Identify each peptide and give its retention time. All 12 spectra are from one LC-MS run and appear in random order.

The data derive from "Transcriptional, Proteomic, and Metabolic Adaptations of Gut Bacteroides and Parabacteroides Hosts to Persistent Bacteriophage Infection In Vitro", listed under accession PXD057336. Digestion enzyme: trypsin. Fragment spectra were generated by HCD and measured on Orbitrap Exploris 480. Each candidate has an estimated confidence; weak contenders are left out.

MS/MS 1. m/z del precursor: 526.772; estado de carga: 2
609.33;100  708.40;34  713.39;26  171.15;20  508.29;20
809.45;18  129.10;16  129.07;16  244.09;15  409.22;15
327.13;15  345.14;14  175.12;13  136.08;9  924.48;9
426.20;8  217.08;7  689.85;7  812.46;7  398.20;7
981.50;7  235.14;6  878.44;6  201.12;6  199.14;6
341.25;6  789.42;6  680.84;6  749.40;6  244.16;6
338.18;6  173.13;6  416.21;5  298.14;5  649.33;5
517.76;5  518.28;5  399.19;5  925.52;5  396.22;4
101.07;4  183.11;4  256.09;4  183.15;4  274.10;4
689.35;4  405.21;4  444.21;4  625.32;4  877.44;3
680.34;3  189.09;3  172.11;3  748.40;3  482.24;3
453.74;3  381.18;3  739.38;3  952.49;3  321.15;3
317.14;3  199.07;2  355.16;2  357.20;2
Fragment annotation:
175.12: y1
338.18: y2
409.22: y3
508.29: y4
609.33: y5
708.40: y6
809.45: y7
924.48: y8
981.50: y9
129.07: b2
244.09: b3
345.14: b4
444.21: b5
321.15: y2-NH3
396.22: y7-H2O²⁺
453.74: y8-H2O²⁺
482.24: y9-H2O²⁺
327.13: b4-H2O
426.20: b5-H2O
101.07: a2
317.14: a4
416.21: a5
517.76: precursor-H2O²⁺
173.13: internal-TV-CO
183.11: internal-TV-H2O
189.09: internal-DT-CO
199.07: internal-DT-H2O
201.12: internal-TV
217.08: internal-DT
256.09: internal-GDT-H2O
274.10: internal-GDT
136.08: imm. Y
Best match: AGDTVTVAYR (confidence 99%)
Probably mixed in: VVEAGNKEVMITER [z=3] - b2 199.14, y3 405.21, y5 649.33, y6 748.40, y7 877.44
RT: 45.2 min

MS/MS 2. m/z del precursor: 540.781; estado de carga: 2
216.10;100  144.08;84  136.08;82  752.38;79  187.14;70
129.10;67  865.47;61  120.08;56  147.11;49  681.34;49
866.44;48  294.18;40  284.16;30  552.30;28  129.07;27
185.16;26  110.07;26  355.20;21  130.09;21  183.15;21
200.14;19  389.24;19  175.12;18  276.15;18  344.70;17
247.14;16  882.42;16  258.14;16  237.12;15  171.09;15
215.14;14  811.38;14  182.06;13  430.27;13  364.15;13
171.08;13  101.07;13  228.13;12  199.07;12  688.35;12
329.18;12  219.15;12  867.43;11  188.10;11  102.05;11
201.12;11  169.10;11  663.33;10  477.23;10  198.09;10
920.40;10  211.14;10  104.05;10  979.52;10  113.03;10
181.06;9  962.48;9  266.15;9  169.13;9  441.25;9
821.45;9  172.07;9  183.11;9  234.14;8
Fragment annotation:
147.11: y1
276.15: y2
389.24: y3
552.30: y4
681.34: y5
752.38: y6
865.47: y7
979.52: y8
216.10: b2
329.18: b3
129.10: y1-H2O
130.09: y1-NH3
258.14: y2-H2O
663.33: y5-H2O
962.48: y8-NH3
198.09: b2-H2O
199.07: b2-NH3
188.10: a2
364.15: internal-AEY
477.23: internal-LAEY
102.05: imm. E
136.08: imm. Y
Best match: TNLAEYLEK (confidence 99%)
RT: 63.5 min

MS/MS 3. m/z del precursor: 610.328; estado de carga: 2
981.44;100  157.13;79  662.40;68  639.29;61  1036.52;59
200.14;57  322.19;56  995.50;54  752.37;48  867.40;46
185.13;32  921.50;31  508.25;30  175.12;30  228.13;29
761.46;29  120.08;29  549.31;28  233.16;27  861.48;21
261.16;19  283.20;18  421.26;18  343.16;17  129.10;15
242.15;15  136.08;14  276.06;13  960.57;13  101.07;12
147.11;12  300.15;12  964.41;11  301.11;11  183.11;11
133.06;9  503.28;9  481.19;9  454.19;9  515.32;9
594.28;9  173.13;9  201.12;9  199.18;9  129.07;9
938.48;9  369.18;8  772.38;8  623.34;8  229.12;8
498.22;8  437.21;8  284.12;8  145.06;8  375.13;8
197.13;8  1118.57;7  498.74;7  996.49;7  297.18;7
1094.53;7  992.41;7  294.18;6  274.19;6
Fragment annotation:
175.12: y1
274.19: y2
421.26: y3
549.31: y4
662.40: y5
761.46: y6
921.50: y7
185.13: b2
157.13: a2
101.07: imm. Q
120.08: imm. F
Best match: ALNC(cam)VLQFVR (confidence 90%)
RT: 87.5 min

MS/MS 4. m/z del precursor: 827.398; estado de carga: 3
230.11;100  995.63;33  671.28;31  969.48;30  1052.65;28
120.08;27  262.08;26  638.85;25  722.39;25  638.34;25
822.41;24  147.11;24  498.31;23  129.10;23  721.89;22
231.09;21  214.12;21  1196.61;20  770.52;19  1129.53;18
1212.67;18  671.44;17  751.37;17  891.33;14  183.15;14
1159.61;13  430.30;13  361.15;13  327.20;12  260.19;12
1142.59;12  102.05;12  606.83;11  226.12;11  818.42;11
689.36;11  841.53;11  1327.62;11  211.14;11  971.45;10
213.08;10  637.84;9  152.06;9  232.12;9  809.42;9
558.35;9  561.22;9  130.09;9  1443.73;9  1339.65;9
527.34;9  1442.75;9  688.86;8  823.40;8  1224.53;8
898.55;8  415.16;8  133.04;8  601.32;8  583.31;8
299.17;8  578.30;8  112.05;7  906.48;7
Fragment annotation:
147.11: y1
260.19: y2
430.30: y4
558.35: y5
671.44: y6
770.52: y7
841.53: y8
898.55: y9
995.63: y10
498.31: y10²⁺
1052.65: y11
1212.67: y12
606.83: y12²⁺
1442.75: y14
721.89: y14²⁺
262.08: b2
361.15: b3
891.33: b9
129.10: y1-H2O
130.09: y1-NH3
415.16: b4-NH3
226.12: internal-PGA
230.11: internal-GAT
299.17: internal-LQG
102.05: imm. E
120.08: imm. F
133.04: imm. C(cam)
722.39: y14²⁺ isotope
Best match: NM(ox)VADGATDFTEC(cam)GPGAVLQGLIK (confidence 99%)
RT: 107.3 min

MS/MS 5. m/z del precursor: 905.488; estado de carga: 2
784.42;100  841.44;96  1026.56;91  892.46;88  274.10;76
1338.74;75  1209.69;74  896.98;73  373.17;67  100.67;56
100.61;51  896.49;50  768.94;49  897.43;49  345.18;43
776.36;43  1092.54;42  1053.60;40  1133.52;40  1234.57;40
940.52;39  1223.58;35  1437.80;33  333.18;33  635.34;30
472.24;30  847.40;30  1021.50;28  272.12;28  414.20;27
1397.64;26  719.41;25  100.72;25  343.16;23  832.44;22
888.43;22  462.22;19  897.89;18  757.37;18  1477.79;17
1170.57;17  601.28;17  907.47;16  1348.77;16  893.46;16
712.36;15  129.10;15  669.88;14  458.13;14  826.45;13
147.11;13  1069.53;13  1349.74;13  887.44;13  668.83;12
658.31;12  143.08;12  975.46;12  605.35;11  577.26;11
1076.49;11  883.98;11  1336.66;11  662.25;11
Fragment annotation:
147.11: y1
333.18: y3
462.22: y4
784.42: y7
940.52: y8
1053.60: y9
1209.69: y11
605.35: y11²⁺
1338.74: y12
669.88: y12²⁺
1437.80: y13
719.41: y13²⁺
768.94: y14²⁺
826.45: y15²⁺
274.10: b3
373.17: b4
472.24: b5
601.28: b6
658.31: b7
757.37: b8
1026.56: b10
1477.79: b14
832.44: b16²⁺
129.10: y1-H2O
345.18: a4
896.49: precursor-H2O²⁺
896.98: precursor-NH3²⁺
272.12: internal-GDV
Best match: TGDVVEGVIRPPKEGEK (confidence 99%)
Probably mixed in: EC(cam)ADLMAEPGKNTYGR [z=2] - y8 892.46, y9 1021.50, y10 1092.54, y11 1223.58, y12 1336.66
RT: 48.2 min

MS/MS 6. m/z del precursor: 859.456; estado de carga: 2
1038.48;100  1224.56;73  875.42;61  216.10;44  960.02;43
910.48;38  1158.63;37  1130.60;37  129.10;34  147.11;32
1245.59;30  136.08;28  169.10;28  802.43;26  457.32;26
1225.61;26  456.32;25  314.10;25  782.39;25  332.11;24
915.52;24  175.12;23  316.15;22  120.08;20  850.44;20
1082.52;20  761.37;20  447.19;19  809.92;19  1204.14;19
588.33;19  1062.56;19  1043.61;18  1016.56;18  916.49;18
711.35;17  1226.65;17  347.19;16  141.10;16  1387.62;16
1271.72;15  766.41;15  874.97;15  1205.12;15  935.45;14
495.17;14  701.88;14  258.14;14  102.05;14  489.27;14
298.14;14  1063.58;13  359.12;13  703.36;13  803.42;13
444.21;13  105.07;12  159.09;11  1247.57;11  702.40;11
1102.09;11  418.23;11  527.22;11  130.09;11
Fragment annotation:
147.11: y1
347.19: y3
418.23: y4
489.27: y5
588.33: y6
703.36: y7
802.43: y8
915.52: y9
1043.61: y10
1158.63: y11
1271.72: y12
701.88: y13²⁺
766.41: y14²⁺
809.92: y15²⁺
316.15: b3
447.19: b4
129.10: y1-H2O
130.09: y1-NH3
258.14: y2-H2O
169.10: b2-H2O
298.14: b3-H2O
850.44: precursor-H2O²⁺
102.05: imm. E
Best match: VSEMIDKLVDVAAAEK (confidence 99%)
RT: 81.5 min

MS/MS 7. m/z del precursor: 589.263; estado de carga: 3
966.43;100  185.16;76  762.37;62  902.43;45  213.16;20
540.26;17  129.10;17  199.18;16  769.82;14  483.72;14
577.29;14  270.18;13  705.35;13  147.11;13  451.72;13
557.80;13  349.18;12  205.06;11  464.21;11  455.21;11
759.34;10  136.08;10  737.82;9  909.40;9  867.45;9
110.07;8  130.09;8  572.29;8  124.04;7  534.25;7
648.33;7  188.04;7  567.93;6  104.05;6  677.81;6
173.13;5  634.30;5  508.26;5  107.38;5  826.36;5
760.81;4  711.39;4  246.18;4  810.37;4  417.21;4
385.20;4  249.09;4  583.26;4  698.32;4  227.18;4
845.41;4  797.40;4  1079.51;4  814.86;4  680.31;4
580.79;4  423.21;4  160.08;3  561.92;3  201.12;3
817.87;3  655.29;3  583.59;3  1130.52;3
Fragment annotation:
147.11: y1
246.18: y2
173.13: y3²⁺
902.43: y7
451.72: y7²⁺
1130.52: y9
634.30: y10²⁺
677.81: y11²⁺
759.34: y12²⁺
249.09: b2
760.81: b12²⁺
129.10: y1-H2O
130.09: y1-NH3
567.93: precursor-CH4SO³⁺
583.26: precursor-H2O³⁺
583.59: precursor-NH3³⁺
104.05: imm. M
110.07: imm. H
136.08: imm. Y
Best match: M(ox)TYSHEVEHMC(cam)VVK (confidence 99%)
Probably mixed in: VIGM(ox)GGALDSSR [z=2] - b2 213.16, b3 270.18, y3 349.18, b4 417.21, y4 464.21, y5 577.29, y6 648.33, y7 705.35, y8 762.37, y9 909.40, y10 966.43, y11 1079.51
RT: 44.8 min

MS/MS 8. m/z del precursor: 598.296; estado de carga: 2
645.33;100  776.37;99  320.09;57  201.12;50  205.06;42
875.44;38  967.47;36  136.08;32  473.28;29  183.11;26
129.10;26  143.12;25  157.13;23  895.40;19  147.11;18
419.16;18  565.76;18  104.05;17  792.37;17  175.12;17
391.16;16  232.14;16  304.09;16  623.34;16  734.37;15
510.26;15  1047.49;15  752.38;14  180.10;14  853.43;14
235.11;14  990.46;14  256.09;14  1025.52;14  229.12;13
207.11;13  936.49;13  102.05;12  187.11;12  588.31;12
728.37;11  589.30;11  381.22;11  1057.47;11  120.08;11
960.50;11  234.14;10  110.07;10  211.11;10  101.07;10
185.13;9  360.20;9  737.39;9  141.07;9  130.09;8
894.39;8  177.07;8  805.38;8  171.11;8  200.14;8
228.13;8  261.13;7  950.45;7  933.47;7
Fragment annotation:
147.11: y1
234.14: y2
381.22: y3
510.26: y4
623.34: y5
752.38: y6
853.43: y7
967.47: y8
229.12: b2
129.10: y1-H2O
130.09: y1-NH3
734.37: y6-H2O
950.45: y8-NH3
211.11: b2-H2O
102.05: a1
201.12: a2
120.08: imm. F
Best match: EVNTEIEFSK (confidence 99%)
Probably mixed in: M(ox)GDVMGDLQGR [z=2] - y1 175.12, b2 205.06, y2 232.14, b3 320.09, y3 360.20, b4 419.16, y4 473.28, y5 588.31, y6 645.33, y7 776.37, y8 875.44, y9 990.46, y10 1047.49
RT: 54.4 min

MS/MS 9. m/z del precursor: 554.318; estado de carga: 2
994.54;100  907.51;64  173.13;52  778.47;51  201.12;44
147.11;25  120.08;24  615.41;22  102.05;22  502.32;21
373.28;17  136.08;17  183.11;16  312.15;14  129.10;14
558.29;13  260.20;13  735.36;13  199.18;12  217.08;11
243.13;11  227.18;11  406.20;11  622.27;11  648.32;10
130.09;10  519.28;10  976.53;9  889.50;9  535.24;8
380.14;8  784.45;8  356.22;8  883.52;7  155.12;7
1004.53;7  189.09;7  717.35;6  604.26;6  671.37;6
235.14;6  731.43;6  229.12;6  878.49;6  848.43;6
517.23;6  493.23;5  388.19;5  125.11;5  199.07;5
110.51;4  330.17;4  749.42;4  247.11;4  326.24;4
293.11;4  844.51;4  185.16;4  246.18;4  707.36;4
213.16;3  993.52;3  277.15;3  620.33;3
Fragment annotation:
147.11: y1
260.20: y2
373.28: y3
502.32: y4
615.41: y5
778.47: y6
907.51: y7
994.54: y8
201.12: b2
330.17: b3
493.23: b4
735.36: b6
848.43: b7
129.10: y1-H2O
130.09: y1-NH3
889.50: y7-H2O
976.53: y8-H2O
183.11: b2-H2O
312.15: b3-H2O
717.35: b6-H2O
173.13: a2
707.36: a6
189.09: internal-SE-CO
199.07: internal-SE-H2O
199.18: internal-LI-CO
217.08: internal-SE
227.18: internal-LI
243.13: internal-LE
277.15: internal-YL
293.11: internal-EY
356.22: internal-LEL
380.14: internal-SEY
388.19: internal-EYL-H2O
406.20: internal-EYL
519.28: internal-YLEL
535.24: internal-EYLE
102.05: imm. E
136.08: imm. Y
Best match: LSEYLELIK (confidence 99%)
RT: 79.4 min

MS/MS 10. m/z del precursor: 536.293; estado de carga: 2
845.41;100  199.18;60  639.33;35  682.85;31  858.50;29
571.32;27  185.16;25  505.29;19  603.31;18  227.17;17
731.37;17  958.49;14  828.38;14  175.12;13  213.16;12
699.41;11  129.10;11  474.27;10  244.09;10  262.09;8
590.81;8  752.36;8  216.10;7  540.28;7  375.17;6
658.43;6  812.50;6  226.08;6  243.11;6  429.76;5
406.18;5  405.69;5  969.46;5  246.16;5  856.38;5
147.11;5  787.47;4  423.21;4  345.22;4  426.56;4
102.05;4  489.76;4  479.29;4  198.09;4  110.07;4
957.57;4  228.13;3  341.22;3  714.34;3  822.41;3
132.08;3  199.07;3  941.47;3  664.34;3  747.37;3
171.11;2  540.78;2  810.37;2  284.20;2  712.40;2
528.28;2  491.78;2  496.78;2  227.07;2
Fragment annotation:
175.12: y1
246.16: y2
345.22: y3
474.27: y4
603.31: y5
731.37: y6
845.41: y7
423.21: y7²⁺
958.49: y8
227.17: b2
341.22: b3
714.34: y6-NH3
828.38: y7-NH3
941.47: y8-NH3
199.18: a2
171.11: internal-VA
228.13: internal-IN
243.11: internal-NQ
102.05: imm. E
Best match: IINQEEVAR (confidence 99%)
Probably mixed in: IVAEGVNKLK [z=2] - y1 147.11, b2 213.16, b3 284.20, y6 658.43, y8 858.50, y9 957.57
RT: 40.0 min

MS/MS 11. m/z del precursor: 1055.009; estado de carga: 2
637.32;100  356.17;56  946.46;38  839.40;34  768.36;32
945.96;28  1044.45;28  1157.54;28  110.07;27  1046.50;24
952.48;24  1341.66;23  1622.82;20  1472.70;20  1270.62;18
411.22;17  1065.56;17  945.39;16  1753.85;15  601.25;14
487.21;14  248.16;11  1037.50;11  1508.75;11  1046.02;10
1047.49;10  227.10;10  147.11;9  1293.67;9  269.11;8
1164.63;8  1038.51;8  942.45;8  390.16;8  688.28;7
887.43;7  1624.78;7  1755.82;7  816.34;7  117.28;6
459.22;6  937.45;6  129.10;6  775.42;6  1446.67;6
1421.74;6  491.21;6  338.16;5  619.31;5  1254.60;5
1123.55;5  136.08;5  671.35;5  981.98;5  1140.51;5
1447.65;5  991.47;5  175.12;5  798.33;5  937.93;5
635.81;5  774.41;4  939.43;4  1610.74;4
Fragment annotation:
147.11: y1
248.16: y2
411.22: y3
637.32: y5
768.36: y6
839.40: y7
952.48: y8
1065.56: y9
1164.63: y10
1293.67: y11
1421.74: y12
1508.75: y13
1622.82: y14
1753.85: y15
945.96: y16²⁺
356.17: b3
487.21: b4
601.25: b5
688.28: b6
816.34: b7
945.39: b8
1044.45: b9
1157.54: b10
1270.62: b11
635.81: b11²⁺
1341.66: b12
1472.70: b13
129.10: y1-H2O
619.31: y5-H2O
937.45: y16-NH3²⁺
338.16: b3-H2O
798.33: b7-H2O
1140.51: b10-NH3
459.22: a4
1046.50: precursor-NH3²⁺
227.10: internal-PE
269.11: internal-HM
390.16: internal-PEY
491.21: internal-PEYT
110.07: imm. H
136.08: imm. Y
946.46: y16²⁺ isotope
Best match: FAHMNSQEVIIAMPEYTK (confidence 99%)
RT: 75.2 min

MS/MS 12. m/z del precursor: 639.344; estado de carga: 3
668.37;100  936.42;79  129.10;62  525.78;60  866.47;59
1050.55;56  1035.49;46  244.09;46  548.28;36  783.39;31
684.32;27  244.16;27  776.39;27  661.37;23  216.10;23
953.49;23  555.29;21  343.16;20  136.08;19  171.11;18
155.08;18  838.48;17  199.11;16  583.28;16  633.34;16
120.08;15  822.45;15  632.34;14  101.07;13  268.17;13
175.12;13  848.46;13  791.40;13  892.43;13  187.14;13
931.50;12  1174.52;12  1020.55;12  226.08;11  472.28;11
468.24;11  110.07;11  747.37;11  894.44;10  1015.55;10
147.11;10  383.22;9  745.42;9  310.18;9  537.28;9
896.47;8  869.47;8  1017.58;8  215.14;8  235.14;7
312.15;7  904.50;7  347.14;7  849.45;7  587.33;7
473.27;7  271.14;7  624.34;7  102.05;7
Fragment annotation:
310.18: y2
468.24: y4
684.32: y6
783.39: y7
896.47: y8
953.49: y9
1050.55: y10
525.78: y10²⁺
555.29: b5
668.37: b6
383.22: b7²⁺
866.47: b8
1020.55: b10
537.28: b5-H2O
848.46: b8-H2O
849.45: b8-NH3
473.27: b9-H2O²⁺
102.05: a1
838.48: a8
633.34: precursor-H2O³⁺
268.17: internal-PGI
136.08: imm. Y
Best match: ERPATLPTPGIVTDGTKY (confidence 99%)
Probably mixed in: NEVC(cam)DLPFER [z=2] - y1 175.12, b2 244.09, b3 343.16, y4 548.28, y5 661.37, y6 776.39, y7 936.42, y8 1035.49
RT: 65.8 min